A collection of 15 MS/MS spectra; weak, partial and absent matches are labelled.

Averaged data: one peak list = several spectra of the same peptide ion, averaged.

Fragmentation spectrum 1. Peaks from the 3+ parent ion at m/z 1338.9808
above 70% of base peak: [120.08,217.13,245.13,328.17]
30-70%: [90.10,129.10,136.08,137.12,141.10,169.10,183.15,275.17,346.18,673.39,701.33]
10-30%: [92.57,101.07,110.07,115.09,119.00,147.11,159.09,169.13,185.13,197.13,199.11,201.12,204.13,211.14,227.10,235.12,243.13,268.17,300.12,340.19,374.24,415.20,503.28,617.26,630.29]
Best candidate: SDPFTSPLCEFDN[Deamidated]VLLTPHIGGSTQEAQENIGLEVAGK, 0.35; else SDPFTSPLCEFDNVLLTPHIGGSTQEAQEN[Deamidated]IGLEVAGK, 0.25
Peak annotations (first sequence): y1 +K = 147.11, y2 +G = 204.13, y3 +A = 275.17, y4 +V = 374.24, y5 +E = 503.28, y7 +GL = 673.39, b3 +SDP = 300.12, y1-H2O = 129.10, b6-H2O = 617.26, int. PFT-H2O = 328.17, int. PFT = 346.18, imm Q = 101.07, imm H = 110.07, imm F = 120.08

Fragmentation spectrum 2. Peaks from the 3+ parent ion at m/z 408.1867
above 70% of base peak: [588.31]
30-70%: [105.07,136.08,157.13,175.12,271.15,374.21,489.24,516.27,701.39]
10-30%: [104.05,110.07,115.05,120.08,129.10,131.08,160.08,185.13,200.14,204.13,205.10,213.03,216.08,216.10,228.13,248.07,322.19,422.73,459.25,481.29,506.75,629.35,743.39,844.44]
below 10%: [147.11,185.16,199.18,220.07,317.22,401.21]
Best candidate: SC[Carbamidomethyl]MTNIGHFR, 0.99
Monoisotopic mass: 1221.5383 Da
Peak annotations: y1 +R = 175.12, y2 +F = 322.19, y3 +H = 459.25, y4 +G = 516.27, y5 +I = 629.35, y6 +N = 743.39, y7 +T = 844.44, y7++ = 422.73, b2 +SC[Carbamidomethyl] = 248.07, a2 = 220.07, imm M = 104.05, imm H = 110.07, imm F = 120.08

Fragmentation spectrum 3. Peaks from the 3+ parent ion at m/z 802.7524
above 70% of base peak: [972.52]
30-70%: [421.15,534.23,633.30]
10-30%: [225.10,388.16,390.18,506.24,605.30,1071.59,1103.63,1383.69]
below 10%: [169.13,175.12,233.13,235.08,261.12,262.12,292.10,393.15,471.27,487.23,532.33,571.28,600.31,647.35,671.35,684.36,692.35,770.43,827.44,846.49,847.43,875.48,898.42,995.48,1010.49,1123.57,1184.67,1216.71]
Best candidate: SHYVLAVGPVPYLYYLHQMR, 0.99
Monoisotopic mass: 2405.2354 Da
Peak annotations: y1 +R = 175.12, y4 +HQM = 571.28, y5 +L = 684.36, y6 +Y = 847.43, y7 +Y = 1010.49, y8 +L = 1123.57, y10 +PY = 1383.69, y10++ = 692.35, b2 +SH = 225.10, b3 +Y = 388.16, b4 +V = 487.23, b5 +L = 600.31, b6 +A = 671.35, b7 +V = 770.43, b8 +G = 827.44

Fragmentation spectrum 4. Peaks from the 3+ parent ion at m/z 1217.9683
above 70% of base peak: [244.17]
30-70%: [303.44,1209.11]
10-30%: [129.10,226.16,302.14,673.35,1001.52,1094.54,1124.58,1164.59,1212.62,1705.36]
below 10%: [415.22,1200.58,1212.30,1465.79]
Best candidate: SDVLFTFNKATLKPEGQAALDQLYSQLSNLDPK, 0.60
Peak annotations: y2 +PK = 244.17, y6 = 673.35, y9 +SQL = 1001.52, y10 +Y = 1164.59, b3 +SDV = 302.14, b4 +L = 415.22, b13 = 1465.79, y1-H2O = 129.10, y2-H2O = 226.16, prec-NH3+++ = 1212.30, prec-NH3+++ isotope = 1212.62

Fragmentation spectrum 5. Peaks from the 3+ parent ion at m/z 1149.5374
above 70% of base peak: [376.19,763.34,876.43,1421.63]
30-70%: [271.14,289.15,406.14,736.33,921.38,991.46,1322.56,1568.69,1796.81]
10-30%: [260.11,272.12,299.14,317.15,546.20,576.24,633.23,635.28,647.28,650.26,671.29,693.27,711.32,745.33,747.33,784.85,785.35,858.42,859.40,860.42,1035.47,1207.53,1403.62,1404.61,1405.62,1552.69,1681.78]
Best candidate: SGM[Oxidation]NPFLLDSEDVFIDLLTDSGTGAVTQSMQAA, 0.90
Monoisotopic mass: 3445.5905 Da
Peak annotations: y3 +QAA = 289.15, y6 +QSM = 635.28, y7 +T = 736.33, b4 = 406.14, b6 +PF = 650.26, b7 +L = 763.34, b8 +L = 876.43, b9 +D = 991.46, b11 +SE = 1207.53, b12 +D = 1322.56, b13 +V = 1421.63, b14 +F = 1568.69, b15 +I = 1681.78, b16 +D = 1796.81, y3-H2O = 271.14, y3-NH3 = 272.12, b6-NH3 = 633.23, b7-H2O = 745.33, b8-H2O = 858.42, b8-NH3 = 859.40, b13-H2O = 1403.62, int. MQ = 260.11, int. TQS-H2O = 299.14, int. TQS = 317.15, int. FID = 376.19, b8-NH3 isotope = 860.42, b13-H2O isotope = 1404.61, b13-H2O 2nd isotope = 1405.62

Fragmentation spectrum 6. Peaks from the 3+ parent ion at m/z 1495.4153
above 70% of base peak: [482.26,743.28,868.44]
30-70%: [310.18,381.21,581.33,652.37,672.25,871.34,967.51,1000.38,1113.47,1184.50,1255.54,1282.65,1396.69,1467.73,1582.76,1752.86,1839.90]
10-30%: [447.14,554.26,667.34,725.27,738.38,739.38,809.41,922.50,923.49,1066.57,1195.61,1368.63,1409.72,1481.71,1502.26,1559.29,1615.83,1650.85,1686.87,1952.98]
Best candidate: SEDDPQAQELAALIADKGPQAALAQISGLDANSEVVSEAVTAYK, 0.99
Monoisotopic mass: 4483.2242 Da
Peak annotations: y2 +YK = 310.18, y3 +A = 381.21, y4 +T = 482.26, y5 +V = 581.33, y6 +A = 652.37, y8 +SE = 868.44, y9 +V = 967.51, y10 +V = 1066.57, y11 +E = 1195.61, y12 +S = 1282.65, y13 +N = 1396.69, y14 +A = 1467.73, y15 +D = 1582.76, y17 +GL = 1752.86, y18 +S = 1839.90, y19 +I = 1952.98, y30++ = 1502.26, y33++ +ALI = 1650.85, b4 = 447.14, b6 +PQ = 672.25, b7 +A = 743.28, b8 +Q = 871.34, b9 +E = 1000.38, b10 +L = 1113.47, b11 +A = 1184.50, b12 +A = 1255.54, b13 +L = 1368.63, b14 +I = 1481.71, b7-H2O = 725.27, int. PQAQE = 554.26, int. PQAQEL = 667.34

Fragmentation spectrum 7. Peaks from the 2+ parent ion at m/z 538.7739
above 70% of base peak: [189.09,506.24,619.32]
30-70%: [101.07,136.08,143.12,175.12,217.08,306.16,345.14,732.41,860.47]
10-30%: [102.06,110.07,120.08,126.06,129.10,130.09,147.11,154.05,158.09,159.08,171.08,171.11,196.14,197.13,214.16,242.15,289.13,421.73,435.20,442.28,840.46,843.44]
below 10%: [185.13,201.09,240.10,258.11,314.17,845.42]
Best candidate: SEQLLAEMR, 0.99
Monoisotopic mass: 1075.5332 Da
Peak annotations: y1 +R = 175.12, y2 +M = 306.16, y3 +E = 435.20, y4 +A = 506.24, y5 +L = 619.32, y6 +L = 732.41, y7 +Q = 860.47, b2 +SE = 217.08, b3 +Q = 345.14, y1-NH3 = 158.09, y2-NH3 = 289.13, y7-NH3 = 843.44, y7-H2O++ = 421.73, a2 = 189.09, int. LA = 185.13, int. AE = 201.09, int. QL-CO = 214.16, int. EQ-H2O = 240.10, int. QL = 242.15, int. EQ = 258.11, int. LAE = 314.17, imm Q = 101.07, imm E = 102.06

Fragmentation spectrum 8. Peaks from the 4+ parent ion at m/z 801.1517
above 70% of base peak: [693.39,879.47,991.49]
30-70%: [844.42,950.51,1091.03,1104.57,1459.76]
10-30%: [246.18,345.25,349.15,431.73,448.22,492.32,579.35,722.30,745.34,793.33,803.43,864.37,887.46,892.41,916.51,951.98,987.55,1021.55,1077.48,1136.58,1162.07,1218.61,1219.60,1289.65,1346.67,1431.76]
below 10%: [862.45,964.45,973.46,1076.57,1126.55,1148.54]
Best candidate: SASDIRDVFINAGIKGEEYDAAWNSFVVK, 0.99
Monoisotopic mass: 3200.5778 Da
Peak annotations: y2 +VK = 246.18, y3 +V = 345.25, y4 +F = 492.32, y5 +S = 579.35, y6 +N = 693.39, y7 +W = 879.47, y8 +A = 950.51, y9 +A = 1021.55, y10 +D = 1136.58, b7 = 745.34, b8 +V = 844.42, b9 +F = 991.49, b10 +I = 1104.57, b11 +N = 1218.61, b12 +A = 1289.65, b13 +G = 1346.67, b14 +I = 1459.76, b17++ +KGE = 887.46, b18++ +E = 951.98, b20++ +YD = 1091.03, b21++ +A = 1126.55, b22++ +A = 1162.07, y7-NH3 = 862.45, y7-NH3++ = 431.73, a10 = 1076.57, a14 = 1431.76, int. NSF = 349.15, int. NSFV = 448.22, b11 isotope = 1219.60

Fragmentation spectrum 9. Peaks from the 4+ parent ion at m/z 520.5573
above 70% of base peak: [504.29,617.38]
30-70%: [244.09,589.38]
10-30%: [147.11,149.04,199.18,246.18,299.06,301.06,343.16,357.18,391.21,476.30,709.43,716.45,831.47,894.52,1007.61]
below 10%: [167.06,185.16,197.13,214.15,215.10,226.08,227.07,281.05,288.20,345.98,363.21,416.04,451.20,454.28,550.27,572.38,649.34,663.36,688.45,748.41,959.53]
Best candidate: RYALLVDQLIGQHQVVVK, 0.99
Monoisotopic mass: 2078.2000 Da
Peak annotations: y1 +K = 147.11, y2 +V = 246.18, y5 +QVV = 572.38, y6 +H = 709.43, y8 +GQ = 894.52, y9 +I = 1007.61, b3 +RYA = 391.21, b4 +L = 504.29, b5 +L = 617.38, b6 +V = 716.45, b7 +D = 831.47, b8 +Q = 959.53, a3 = 363.21, a4 = 476.30, a5 = 589.38, a6 = 688.45, int. VD = 215.10, int. DQ = 244.09, int. VDQ = 343.16, int. DQL = 357.18, int. GQHQ = 451.20

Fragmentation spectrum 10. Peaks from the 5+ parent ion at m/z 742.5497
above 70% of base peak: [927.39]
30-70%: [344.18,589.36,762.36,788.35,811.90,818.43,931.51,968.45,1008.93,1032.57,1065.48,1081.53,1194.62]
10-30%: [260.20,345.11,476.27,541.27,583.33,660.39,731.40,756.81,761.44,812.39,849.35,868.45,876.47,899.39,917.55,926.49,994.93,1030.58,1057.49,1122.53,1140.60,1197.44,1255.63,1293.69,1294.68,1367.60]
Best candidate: RMAQAVAEMSHYAEYDYLIVNDDFDTALTDLK, 0.90
Monoisotopic mass: 3707.7124 Da
Peak annotations: y2 +LK = 260.20, y4 +TD = 476.27, y5 +L = 589.36, y6 +A = 660.39, y7 +T = 761.44, y8 +D = 876.47, b14++ = 788.35, b16++ +YD = 927.39, b17++ +Y = 1008.93, b18++ +L = 1065.48, b10-H2O = 1057.49, int. NDD = 345.11

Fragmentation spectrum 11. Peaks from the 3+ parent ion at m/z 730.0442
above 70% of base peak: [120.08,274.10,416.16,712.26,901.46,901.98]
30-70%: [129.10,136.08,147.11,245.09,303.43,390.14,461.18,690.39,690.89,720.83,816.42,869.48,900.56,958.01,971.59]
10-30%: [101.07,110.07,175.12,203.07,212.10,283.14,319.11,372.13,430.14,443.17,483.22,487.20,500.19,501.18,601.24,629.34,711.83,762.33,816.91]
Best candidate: SDALGLM[Oxidation]QVVQHTAGKDVFR, 0.90
Monoisotopic mass: 2187.1106 Da
Peak annotations: y1 +R = 175.12, y11++ = 629.34, y14++ +M[Oxidation]QV = 816.42, y16++ +GL = 901.46, y17++ +L = 958.01, b2 +SD = 203.07, b3 +A = 274.10, y16-CH4SO++ = 869.48, imm Q = 101.07, imm H = 110.07, imm F = 120.08, y14++ isotope = 816.91, y16++ isotope = 901.98

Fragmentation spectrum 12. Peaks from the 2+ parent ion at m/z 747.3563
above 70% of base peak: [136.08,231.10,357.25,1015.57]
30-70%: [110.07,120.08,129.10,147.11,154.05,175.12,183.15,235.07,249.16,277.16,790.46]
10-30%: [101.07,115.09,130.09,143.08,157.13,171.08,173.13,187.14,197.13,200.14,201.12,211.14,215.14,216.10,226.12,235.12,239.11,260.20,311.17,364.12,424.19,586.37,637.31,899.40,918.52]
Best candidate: SM[Oxidation]EN[Deamidated]PQGFGLLQR, 0.99
Monoisotopic mass: 1492.6980 Da
Peak annotations: y1 +R = 175.12, y5 = 586.37, y7 +GF = 790.46, y8 +Q = 918.52, y9 +P = 1015.57, b2 +SM[Oxidation] = 235.07, b3 +E = 364.12, b2-CH4SO = 171.08, imm Q = 101.07, imm F = 120.08

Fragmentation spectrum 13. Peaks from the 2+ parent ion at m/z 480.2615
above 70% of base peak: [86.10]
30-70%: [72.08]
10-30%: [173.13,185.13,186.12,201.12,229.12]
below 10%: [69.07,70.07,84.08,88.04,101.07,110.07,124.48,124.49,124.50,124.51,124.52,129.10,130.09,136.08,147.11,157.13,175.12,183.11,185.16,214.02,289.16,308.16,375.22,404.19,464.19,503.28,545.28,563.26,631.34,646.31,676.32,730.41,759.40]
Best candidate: SLGDQVNVK, 0.90
Monoisotopic mass: 958.5084 Da
Peak annotations: y1 +K = 147.11, y7 = 759.40, b2 +SL = 201.12, y1-H2O = 129.10, y1-NH3 = 130.09, b2-H2O = 183.11, a2 = 173.13, imm V = 72.08, imm K-NH3 = 84.08, imm L/I = 86.10, imm D = 88.04, imm Q = 101.07

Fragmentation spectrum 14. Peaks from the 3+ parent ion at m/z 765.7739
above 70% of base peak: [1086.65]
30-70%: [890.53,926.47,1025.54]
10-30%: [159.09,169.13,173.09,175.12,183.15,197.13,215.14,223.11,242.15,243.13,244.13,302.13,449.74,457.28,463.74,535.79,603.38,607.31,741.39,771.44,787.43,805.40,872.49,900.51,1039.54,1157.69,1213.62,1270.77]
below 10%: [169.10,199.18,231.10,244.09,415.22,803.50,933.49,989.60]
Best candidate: SAGKLPEGWVIAPVSTVTTLIR, 0.90
Monoisotopic mass: 2294.2998 Da
Peak annotations: y1 +R = 175.12, y5 = 603.38, y7 +TV = 803.50, y8 +S = 890.53, y9 +V = 989.60, y10 +P = 1086.65, y11 +A = 1157.69, y12 +I = 1270.77, b5 = 457.28, b9 = 926.47, b9++ = 463.74, b10 +V = 1025.54, int. AP = 169.10, int. PV-CO = 169.13, int. PV = 197.13, int. TL = 215.14, imm W = 159.09

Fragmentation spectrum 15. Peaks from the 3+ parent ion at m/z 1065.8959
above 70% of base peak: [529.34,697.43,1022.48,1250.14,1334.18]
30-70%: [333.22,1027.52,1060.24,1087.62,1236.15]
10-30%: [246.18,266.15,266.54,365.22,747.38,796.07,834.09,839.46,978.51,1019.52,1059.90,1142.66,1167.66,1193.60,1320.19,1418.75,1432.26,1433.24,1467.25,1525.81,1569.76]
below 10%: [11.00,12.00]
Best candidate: RYQLQMSDGRPLHVISGDQGFLPAPVSVK, 0.90
Monoisotopic mass: 3194.6659 Da
Peak annotations: y2 +VK = 246.18, y3 +S = 333.22, y5 +PV = 529.34, y7 +PA = 697.43, y11 = 1142.66, y21++ = 1087.62, b8 = 1022.48, b18++ = 1027.52, b21++ +QGF = 1193.60, b22++ +L = 1250.14, b24++ +PA = 1334.18, b26++ +PV = 1432.26, b27-NH3++ = 1467.25, prec-H2O+++ = 1059.90, prec-NH3+++ = 1060.24, int. PAP = 266.15, int. PAPV = 365.22

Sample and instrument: Sampled organism(s): Escherichia coli. Dissociation method: HCD.